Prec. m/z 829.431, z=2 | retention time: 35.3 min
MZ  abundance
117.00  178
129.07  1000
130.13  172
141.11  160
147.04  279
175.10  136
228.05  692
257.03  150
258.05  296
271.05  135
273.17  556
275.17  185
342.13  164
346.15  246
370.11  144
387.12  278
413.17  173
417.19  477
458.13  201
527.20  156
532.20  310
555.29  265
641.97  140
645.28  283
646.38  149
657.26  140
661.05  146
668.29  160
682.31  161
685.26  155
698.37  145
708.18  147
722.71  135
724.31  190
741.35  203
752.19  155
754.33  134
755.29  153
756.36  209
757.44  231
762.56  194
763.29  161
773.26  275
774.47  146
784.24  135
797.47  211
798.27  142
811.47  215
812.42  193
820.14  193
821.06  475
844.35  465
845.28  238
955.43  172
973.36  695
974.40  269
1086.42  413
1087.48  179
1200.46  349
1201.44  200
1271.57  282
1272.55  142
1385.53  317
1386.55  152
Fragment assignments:
147.04	y1 +K
275.17	y2 +Q
346.15	y3 +A
417.19	y4 +A
532.20	y5 +D
645.28	y6 +L
773.26	y7 +Q
844.35	y8 +A
973.36	y9 +E
1086.42	y10 +L
1200.46	y11 +N
1271.57	y12 +A
1385.53	y13 +N
757.44	y14^2+ +K
273.17	b2 +(cam)-SK
387.12	b3 +N
458.13	b4 +A
685.26	b6 +NL
129.07	y1-H2O
257.03	y2-H2O
258.05	y2-NH3
755.29	y7-H2O
955.43	y9-H2O
370.11	b3-NH3
668.29	b6-NH3
117.00	a1
657.26	a6
756.36	b14^2+ or y7-NH3
646.38	y6 M+1
845.28	y8 M+1
974.40	y9 M+1
1087.48	y10 M+1
1201.44	y11 M+1
1272.55	y12 M+1
1386.55	y13 M+1
Sequence: (cam)-SKNANLEAQLDAAQK
Match probability: 0.85
Modified residues: carbamidomethylation on the N-terminus
Molecular formula: C68H116N22O26
Monoisotopic mass: 1656.8431 Da
Intensity explained: 64%
Bonds covered: 14 of 14
From protein: Uncharacterized protein (A0A913WWE5)
Order not fixed by the main ion series: none

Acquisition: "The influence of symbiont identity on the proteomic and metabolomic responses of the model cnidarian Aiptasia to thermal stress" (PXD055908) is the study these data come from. The material is from Exaiptasia diaphana. Recorded for this sample: material: host tissue fraction (symbionts removed). Protein cleavage by trypsin. Data were collected with HCD fragmentation on Orbitrap Fusion Lumos. Low-resolution MS/MS; allow 0.5 m/z on fragment masses.